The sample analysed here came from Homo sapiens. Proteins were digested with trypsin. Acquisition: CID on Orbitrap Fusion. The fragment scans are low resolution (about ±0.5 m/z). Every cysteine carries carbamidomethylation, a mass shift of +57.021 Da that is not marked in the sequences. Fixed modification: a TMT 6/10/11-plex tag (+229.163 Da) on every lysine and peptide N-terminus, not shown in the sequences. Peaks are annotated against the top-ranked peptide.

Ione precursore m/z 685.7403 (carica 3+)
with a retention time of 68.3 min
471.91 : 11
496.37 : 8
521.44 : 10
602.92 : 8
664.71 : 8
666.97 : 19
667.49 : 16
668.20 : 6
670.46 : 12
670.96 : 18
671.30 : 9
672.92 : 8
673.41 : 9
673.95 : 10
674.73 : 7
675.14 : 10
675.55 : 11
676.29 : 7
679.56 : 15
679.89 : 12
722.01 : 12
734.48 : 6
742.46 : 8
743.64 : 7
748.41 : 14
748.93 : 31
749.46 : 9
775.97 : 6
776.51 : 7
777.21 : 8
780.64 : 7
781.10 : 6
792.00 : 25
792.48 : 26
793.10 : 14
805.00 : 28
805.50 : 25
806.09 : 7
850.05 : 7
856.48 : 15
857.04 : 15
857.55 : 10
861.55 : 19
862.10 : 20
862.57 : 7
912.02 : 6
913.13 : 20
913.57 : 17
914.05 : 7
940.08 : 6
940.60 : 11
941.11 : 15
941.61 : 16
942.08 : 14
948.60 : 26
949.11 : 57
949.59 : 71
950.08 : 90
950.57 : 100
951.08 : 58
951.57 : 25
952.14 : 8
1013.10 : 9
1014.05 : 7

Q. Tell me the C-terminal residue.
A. It is arginine (R).

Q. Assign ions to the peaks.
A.
mz,ion
792.48,y11^2
857.04,y12^2 +E
748.93,b8^2
805.50,b9^2 +L
862.10,b10^2 +L
941.11,b12^2 +TG
667.49,b7^2 or b4-H2O
679.89,prec-H2O^3

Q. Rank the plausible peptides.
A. LEVNKYQYLLTGR [almost certain, 99%]